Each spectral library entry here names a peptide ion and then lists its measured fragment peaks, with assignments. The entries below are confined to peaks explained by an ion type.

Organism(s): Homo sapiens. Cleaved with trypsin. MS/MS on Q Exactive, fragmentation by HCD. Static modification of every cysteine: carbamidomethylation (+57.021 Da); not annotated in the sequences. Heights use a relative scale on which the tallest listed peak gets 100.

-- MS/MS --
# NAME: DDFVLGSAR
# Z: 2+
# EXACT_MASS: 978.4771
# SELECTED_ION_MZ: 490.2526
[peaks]
72.082|58 <imm. V>
86.097|82 <imm. L/I>
88.040|7 <a(1)>
120.082|100 <imm. F>
175.121|24 <y(1)>
203.066|6 <a(2)>
231.060|14 <b(2)>
378.132|23 <b(3)>
390.214|35 <y(4)>
503.299|58 <y(5)>
602.367|23 <y(6)>
749.440|7 <y(7)>
Est. probability: 99%